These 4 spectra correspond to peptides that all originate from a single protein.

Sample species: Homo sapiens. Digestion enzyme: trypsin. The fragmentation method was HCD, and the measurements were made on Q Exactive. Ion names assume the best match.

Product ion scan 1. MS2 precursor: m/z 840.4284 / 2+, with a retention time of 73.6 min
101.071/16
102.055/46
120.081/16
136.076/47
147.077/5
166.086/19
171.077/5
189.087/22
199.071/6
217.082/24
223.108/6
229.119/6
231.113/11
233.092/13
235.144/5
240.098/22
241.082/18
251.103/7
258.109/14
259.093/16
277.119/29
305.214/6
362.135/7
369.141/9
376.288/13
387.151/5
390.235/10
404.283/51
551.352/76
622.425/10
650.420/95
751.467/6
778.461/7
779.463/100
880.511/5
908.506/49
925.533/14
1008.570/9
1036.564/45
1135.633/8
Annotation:
m/z 166.086: y1
m/z 404.283: b1
m/z 551.352: b2
m/z 650.420: b3
m/z 779.463: b4
m/z 908.506: b5
m/z 1036.564: b6
m/z 1135.633: b7
m/z 277.119: y2-H2O
m/z 376.288: a1
m/z 622.425: a3
m/z 751.467: a4
m/z 880.511: a5
m/z 1008.570: a6
m/z 189.087: int. SE-CO
m/z 199.071: int. SE-H2O
m/z 217.082: int. SE
m/z 223.108: int. YS-CO
m/z 229.119: int. VE
m/z 233.092: int. YS-H2O
m/z 240.098: int. EQ-H2O
m/z 241.082: int. EE-H2O
m/z 251.103: int. YS
m/z 258.109: int. EQ
m/z 259.093: int. EE
m/z 369.141: int. EEQ-H2O
m/z 387.151: int. EEQ
m/z 101.071: imm(Q)
m/z 102.055: imm(E)
m/z 120.081: imm(F)
m/z 136.076: imm(Y)
m/z 305.214: tag ion
Putative IDs:
1. [+304.2071]-VFVEEQVYSEF (almost certain)

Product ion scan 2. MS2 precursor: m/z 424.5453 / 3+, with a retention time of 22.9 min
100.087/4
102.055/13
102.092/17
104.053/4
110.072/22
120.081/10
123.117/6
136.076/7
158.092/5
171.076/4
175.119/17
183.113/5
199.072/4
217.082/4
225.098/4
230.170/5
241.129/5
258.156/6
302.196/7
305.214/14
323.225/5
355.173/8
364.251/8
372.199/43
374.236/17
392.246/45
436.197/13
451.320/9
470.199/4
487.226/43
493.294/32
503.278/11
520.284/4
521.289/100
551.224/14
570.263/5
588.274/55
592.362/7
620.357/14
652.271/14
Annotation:
m/z 175.119: y1
m/z 436.197: y3
m/z 551.224: y4
m/z 652.271: y5
m/z 392.246: b1
m/z 521.289: b2
m/z 620.357: b3
m/z 158.092: y1-NH3
m/z 258.156: y2-CH4SO
m/z 372.199: y3-CH4SO
m/z 487.226: y4-CH4SO
m/z 588.274: y5-CH4SO
m/z 503.278: b2-H2O
m/z 364.251: a1
m/z 493.294: a2
m/z 592.362: a3
m/z 199.072: int. TD-H2O
m/z 217.082: int. TD
m/z 102.055: imm(E)
m/z 104.053: imm(M)
m/z 305.214: tag ion
Putative IDs:
1. [+304.2071]-SEVTDNM[+15.9949]R (almost certain)

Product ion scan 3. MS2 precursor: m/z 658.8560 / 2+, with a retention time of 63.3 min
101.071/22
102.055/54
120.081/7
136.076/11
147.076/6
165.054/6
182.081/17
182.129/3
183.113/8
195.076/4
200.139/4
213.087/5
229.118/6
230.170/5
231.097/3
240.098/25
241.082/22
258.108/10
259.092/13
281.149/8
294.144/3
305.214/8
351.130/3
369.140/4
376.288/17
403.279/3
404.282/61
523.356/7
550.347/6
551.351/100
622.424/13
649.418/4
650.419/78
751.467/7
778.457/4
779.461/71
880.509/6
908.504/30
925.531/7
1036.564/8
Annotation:
m/z 182.081: y1
m/z 281.149: y2
m/z 404.282: b1
m/z 551.351: b2
m/z 650.419: b3
m/z 779.461: b4
m/z 908.504: b5
m/z 1036.564: b6
m/z 376.288: a1
m/z 523.356: a2
m/z 622.424: a3
m/z 751.467: a4
m/z 880.509: a5
m/z 229.118: int. VE
m/z 231.097: int. EE-CO
m/z 240.098: int. EQ-H2O
m/z 241.082: int. EE-H2O
m/z 258.108: int. EQ
m/z 259.092: int. EE
m/z 101.071: imm(Q)
m/z 102.055: imm(E)
m/z 120.081: imm(F)
m/z 136.076: imm(Y)
m/z 305.214: tag ion
Putative IDs:
1. [+304.2071]-VFVEEQVY (almost certain)

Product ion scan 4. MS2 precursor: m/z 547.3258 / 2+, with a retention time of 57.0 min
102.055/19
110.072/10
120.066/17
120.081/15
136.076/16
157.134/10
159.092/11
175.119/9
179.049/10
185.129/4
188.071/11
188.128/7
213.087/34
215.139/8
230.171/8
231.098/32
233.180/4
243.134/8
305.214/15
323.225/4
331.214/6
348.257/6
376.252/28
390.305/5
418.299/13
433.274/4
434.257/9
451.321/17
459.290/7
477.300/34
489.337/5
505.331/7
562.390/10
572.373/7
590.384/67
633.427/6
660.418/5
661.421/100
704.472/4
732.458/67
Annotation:
m/z 120.066: y1
m/z 376.252: b1
m/z 477.300: b2
m/z 590.384: b3
m/z 661.421: b4
m/z 732.458: b5
m/z 102.055: y1-H2O
m/z 231.098: y2-H2O
m/z 459.290: b2-H2O
m/z 572.373: b3-H2O
m/z 348.257: a1
m/z 562.390: a3
m/z 633.427: a4
m/z 157.134: int. LA-CO
m/z 185.129: int. LA
m/z 215.139: int. TL
m/z 243.134: int. LE
m/z 305.214: tag ion
Putative IDs:
1. [+304.2071]-ATLAALET (almost certain)

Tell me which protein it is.
Retinaldehyde dehydrogenase 3 (ALDH1A3, P47895).

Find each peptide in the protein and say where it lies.
ATLAALET (112-119), VFVEEQVY (320-327), VFVEEQVYSEF (320-330), SEVTDNMR (399-406).

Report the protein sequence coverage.
They account for 27 of the protein's 512 residues (5%).